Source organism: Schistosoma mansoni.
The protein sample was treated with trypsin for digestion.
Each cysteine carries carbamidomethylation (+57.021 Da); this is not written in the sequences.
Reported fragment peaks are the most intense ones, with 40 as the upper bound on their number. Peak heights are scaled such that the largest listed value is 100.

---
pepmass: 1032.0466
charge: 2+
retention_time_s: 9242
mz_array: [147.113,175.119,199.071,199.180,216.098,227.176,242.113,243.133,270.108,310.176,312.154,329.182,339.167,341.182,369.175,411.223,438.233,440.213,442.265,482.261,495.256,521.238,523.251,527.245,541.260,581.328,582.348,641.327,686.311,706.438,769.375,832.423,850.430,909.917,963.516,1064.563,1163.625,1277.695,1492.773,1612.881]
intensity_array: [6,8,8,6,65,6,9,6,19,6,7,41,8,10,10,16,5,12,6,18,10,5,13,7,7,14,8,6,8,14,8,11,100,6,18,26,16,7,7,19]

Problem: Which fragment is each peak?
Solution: 147.113 -> y1 +K, 310.176 -> y2 +Y, 411.223 -> y3 +T, 482.261 -> y4 +A, 581.328 -> y5 +V, 850.430 -> y8 +PGD, 963.516 -> y9 +L, 1064.563 -> y10 +T, 1163.625 -> y11 +V, 216.098 -> b2 +SQ, 329.182 -> b3 +L, 442.265 -> b4 +I, 832.423 -> y8-H2O, 199.071 -> b2-NH3, 312.154 -> b3-NH3, 769.375 -> b7-H2O, 199.180 -> internal LI-CO, 227.176 -> internal LI, 243.133 -> internal IE, 270.108 -> internal PGD, 369.175 -> internal PGDV, 440.213 -> internal PGDVA, 541.260 -> internal PGDVAT

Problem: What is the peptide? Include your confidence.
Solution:
  SQLIESELVTLPGDVATYK, confident